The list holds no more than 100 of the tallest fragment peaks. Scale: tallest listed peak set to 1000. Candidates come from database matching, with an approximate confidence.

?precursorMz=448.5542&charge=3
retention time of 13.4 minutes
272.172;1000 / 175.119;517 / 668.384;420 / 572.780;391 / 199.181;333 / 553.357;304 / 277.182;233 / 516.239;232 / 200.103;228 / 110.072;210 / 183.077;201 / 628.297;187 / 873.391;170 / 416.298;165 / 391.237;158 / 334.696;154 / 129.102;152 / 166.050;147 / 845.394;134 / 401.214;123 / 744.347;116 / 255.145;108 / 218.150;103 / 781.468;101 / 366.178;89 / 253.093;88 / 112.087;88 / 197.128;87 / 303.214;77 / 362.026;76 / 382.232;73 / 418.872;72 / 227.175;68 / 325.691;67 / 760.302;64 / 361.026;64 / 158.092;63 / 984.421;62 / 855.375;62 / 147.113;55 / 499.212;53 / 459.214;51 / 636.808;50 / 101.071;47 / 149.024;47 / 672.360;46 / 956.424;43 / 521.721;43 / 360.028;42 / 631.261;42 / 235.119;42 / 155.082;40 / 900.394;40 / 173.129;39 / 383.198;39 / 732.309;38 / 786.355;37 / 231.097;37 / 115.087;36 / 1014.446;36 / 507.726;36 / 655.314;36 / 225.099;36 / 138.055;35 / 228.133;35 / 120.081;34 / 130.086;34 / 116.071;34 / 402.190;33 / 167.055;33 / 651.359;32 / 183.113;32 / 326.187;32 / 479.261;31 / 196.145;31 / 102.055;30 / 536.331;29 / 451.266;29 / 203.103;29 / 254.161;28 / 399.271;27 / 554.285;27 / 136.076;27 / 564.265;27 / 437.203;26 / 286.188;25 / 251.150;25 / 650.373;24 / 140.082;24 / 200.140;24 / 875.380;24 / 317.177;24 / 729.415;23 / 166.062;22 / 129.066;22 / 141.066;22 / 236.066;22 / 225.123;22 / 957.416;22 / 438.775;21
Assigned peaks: 175.119: y1, 272.172: y2, 401.214: y3, 516.239: y4, 459.214: y7(2+), 572.780: y9(2+), 636.808: y10(2+), 200.103: b2, 158.092: y1-17, 254.161: y2-18, 255.145: y2-17, 499.212: y4-17, 655.314: y5-17, 786.355: y6-17, 900.394: y7-17, 1014.446: y8-17, 507.726: y8-17(2+), 564.265: y9-17(2+), 628.297: y10-17(2+), 183.077: b2-17, 402.190: int. NMR, 101.071: imm. Q, 102.055: imm. E, 112.087: imm. R-17
Top hit: AQLNNMRDEPR
Match probability: 99%
Runners-up: none
Precursor error: -0.3 ppm; Intensity explained: 40%; Cleavages seen: 7 of 10; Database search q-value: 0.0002

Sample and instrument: The enzyme used for digestion was trypsin. Fragmentation | HCD.